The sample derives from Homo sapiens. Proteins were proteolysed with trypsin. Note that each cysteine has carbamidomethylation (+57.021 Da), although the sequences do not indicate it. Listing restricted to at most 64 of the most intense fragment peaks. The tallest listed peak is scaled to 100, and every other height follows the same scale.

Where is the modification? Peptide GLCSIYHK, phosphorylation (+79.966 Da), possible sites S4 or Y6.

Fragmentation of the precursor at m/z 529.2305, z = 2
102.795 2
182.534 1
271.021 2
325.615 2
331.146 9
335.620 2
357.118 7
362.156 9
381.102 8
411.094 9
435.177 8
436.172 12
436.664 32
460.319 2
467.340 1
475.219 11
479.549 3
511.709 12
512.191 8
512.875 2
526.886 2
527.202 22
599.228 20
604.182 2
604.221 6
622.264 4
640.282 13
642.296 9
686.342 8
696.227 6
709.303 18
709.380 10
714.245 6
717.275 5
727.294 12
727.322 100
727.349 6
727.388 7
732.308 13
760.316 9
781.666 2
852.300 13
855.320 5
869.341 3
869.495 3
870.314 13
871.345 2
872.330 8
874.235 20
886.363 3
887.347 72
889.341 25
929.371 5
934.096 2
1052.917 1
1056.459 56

The site of modification is Y6; the peptide is GLCSIY[Phospho]HK. Take y3 at 527.202 and y4 at 640.282: this evidence fits Y6 and not S4.

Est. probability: 0.99
Explained peaks: 331.146 (b3), 435.177 (y6-H2O++), 527.202 (y3), 604.182 (int(CSIY[Phospho])), 640.282 (y4), 709.303 (y5-H2O), 727.322 (y5), 869.341 (y6-H2O), 870.314 (y6-NH3), 887.347 (y6)